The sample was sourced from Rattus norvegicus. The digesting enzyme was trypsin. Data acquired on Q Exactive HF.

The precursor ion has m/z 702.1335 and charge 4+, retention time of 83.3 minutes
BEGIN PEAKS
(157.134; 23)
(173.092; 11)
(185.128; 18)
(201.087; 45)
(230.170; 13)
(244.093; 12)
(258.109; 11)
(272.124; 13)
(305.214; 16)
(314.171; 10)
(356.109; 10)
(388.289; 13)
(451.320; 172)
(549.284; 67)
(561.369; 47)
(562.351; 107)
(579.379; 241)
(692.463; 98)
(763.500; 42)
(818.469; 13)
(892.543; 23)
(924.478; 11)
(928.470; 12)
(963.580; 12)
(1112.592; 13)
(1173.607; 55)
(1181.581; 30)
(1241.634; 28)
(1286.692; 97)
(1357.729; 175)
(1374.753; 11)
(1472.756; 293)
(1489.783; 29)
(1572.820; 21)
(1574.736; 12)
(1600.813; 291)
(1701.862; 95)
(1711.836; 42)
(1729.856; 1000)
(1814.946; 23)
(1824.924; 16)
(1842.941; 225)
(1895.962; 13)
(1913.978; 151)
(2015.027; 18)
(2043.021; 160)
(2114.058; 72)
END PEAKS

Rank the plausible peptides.
(+304.21)-EDIRPEEIADQELAEAIQK(+304.21) (firm, 99%)

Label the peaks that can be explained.
157.134 int. IA-CO, 173.092 int. AE-CO, 185.128 int. IA, 201.087 int. AE, 244.093 int. DQ, 258.109 int. QE, 272.124 int. AEA, 305.214 tag ion, 314.171 int. EIA, 451.320 y1, 549.284 b2, 561.369 y2-H2O, 562.351 y2-NH3, 579.379 y2, 692.463 y3, 763.500 y4, 818.469 b4, 892.543 y5, 963.580 y6, 1173.607 b7, 1286.692 b8, 1357.729 b9, 1472.756 b10, 1572.820 a11, 1600.813 b11, 1701.862 a12, 1711.836 b12-H2O, 1729.856 b12, 1814.946 a13, 1824.924 b13-H2O, 1842.941 b13, 1895.962 b14-H2O, 1913.978 b14, 2015.027 a15, 2043.021 b15, 2114.058 b16